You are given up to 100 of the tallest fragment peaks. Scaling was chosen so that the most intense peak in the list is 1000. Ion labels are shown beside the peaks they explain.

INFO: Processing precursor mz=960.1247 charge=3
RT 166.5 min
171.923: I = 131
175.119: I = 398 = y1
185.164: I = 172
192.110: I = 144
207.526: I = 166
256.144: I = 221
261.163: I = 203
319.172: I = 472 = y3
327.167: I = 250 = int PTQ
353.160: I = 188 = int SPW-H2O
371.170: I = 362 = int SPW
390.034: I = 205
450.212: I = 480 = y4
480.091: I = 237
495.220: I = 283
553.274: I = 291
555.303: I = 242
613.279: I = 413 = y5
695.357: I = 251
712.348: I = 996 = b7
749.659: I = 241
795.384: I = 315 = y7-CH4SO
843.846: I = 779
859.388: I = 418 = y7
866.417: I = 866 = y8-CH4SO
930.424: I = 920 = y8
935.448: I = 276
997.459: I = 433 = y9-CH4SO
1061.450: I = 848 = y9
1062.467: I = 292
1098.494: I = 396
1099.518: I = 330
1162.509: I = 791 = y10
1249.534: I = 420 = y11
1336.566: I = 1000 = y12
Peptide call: ASPTQNLFLSPWSISSTMAM(ox)VYMGSR (prob. 90%)
Elemental formula: C126H196N32O39S3
Theoretical neutral mass: 2877.3500 Da
Precursor mass error: +0.8 ppm
Intensity explained: 66%
Bond coverage: 11 of 25
From protein: Plasminogen activator inhibitor 2 (SERPINB2, P05120)
Species: Homo sapiens
Observed mass: 2877.352 Da

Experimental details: Source organism: Homo sapiens. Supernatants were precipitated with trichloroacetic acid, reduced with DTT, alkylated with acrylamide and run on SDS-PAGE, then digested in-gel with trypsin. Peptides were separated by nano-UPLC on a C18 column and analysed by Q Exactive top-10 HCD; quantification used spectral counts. Sample conditions: material: monocyte culture supernatant (secretome); method: SDS-PAGE in-gel digest, nanoLC-MS/MS Q Exactive HCD, label-free. Cleavage enzyme: trypsin. Acquired with HCD fragmentation.